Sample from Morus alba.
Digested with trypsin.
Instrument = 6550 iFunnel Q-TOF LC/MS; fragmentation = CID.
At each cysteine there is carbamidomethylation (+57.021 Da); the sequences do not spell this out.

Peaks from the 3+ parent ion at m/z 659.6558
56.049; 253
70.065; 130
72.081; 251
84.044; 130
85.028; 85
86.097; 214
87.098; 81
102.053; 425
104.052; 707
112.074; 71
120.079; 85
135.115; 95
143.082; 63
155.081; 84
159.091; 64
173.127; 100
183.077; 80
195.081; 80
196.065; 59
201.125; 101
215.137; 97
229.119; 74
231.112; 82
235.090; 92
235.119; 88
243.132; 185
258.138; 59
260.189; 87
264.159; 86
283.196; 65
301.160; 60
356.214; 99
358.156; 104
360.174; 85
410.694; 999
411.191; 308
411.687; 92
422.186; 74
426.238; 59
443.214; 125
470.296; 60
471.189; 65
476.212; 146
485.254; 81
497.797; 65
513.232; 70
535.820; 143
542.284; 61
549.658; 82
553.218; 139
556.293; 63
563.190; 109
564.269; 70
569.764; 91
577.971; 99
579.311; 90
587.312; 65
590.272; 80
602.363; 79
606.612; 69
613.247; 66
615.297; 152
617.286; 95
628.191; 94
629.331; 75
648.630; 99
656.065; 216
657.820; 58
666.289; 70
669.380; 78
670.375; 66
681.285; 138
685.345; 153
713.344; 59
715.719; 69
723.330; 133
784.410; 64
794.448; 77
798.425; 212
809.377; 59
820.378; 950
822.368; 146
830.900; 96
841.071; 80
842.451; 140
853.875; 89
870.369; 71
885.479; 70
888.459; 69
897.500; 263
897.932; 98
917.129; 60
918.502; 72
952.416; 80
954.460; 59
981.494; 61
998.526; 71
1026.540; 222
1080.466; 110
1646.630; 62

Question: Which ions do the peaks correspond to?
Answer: 422.186: y3 +SCR, 553.218: y4 +M, 723.330: y6 +GL, 820.378: y7 +P, 410.694: y7++, 476.212: y8++ +M, 1080.466: y9 +E, 590.272: y10++ +V, 243.132: b2 +LE, 356.214: b3 +I, 485.254: b4 +E, 669.380: b6 +LA, 798.425: b7 +E, 897.500: b8 +V, 1026.540: b9 +E, 215.137: a2, 155.081: internal PG, 201.125: internal EV-CO, 229.119: internal EV, 443.214: internal ELAE, 70.065: P immonium, 72.081: V immonium, 84.044: E-H2O immonium, 86.097: L/I immonium, 104.052: M immonium

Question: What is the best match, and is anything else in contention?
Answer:
#1 LEIELAEVEMPGLMSCR (prob. 0.99)

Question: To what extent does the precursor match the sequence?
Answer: Calculation gives m/z 659.6545, hence an error of +2.0 ppm.

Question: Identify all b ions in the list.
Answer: b2, b3, b4, b6, b7, b8 and b9.

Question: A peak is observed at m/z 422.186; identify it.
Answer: At m/z 422.186: y3, corresponding to the last 3 residues (SCR), charge 1+.